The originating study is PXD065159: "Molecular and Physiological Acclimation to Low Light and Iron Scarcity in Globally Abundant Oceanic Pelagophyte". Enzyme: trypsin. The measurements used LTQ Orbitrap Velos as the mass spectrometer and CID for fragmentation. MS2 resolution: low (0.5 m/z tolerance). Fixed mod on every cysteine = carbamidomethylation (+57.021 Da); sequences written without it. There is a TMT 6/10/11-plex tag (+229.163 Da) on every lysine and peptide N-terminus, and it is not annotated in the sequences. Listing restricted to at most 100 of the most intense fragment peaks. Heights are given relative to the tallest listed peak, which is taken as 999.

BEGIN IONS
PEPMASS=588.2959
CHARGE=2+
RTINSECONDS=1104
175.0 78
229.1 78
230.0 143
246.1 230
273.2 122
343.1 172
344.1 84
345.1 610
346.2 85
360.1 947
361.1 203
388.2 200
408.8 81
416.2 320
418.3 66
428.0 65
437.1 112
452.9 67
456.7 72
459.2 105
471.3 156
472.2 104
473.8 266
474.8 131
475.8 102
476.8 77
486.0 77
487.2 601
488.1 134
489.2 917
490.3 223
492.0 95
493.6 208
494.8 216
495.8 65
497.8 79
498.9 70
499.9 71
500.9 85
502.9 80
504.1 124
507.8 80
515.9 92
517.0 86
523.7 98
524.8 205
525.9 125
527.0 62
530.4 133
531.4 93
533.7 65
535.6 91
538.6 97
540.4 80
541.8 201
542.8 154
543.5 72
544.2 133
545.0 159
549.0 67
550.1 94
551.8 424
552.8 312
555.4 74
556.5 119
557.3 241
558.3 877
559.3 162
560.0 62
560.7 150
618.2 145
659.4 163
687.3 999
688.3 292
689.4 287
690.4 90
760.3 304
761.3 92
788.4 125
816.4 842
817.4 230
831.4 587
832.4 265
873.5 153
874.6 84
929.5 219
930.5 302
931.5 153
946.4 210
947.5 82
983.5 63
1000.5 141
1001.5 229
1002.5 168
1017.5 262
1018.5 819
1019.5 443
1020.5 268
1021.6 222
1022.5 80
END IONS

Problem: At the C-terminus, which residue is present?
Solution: Arginine, R.

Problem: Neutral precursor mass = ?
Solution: 1174.577 Da = 2 × (m/z − 1.00728).

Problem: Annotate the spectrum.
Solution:
y1 175.0
y2 246.1
y4 360.1
y5 489.2
y6 618.2
y7 689.4
y8 760.3
y9 831.4
b1 345.1
b2 416.2
b3 487.2
b4 558.3
b5 687.3
b6 816.4
b7 873.5
b8 930.5
b9 1001.5
y2-NH3 229.1
b4-H2O 540.4
b9-H2O 983.5
a2 388.2
a3 459.2
a4 530.4
y4 iso1 361.1
b3 iso1 488.1
y5 iso1 490.3
b4 iso1 559.3
b5 iso1 688.3
y7 iso1 690.4
y8 iso1 761.3
b6 iso1 817.4
y9 iso1 832.4
b7 iso1 874.6
b8 iso1 931.5
b9 iso1 1002.5

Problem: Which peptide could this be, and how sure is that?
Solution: DAAAEEGGAR (99%)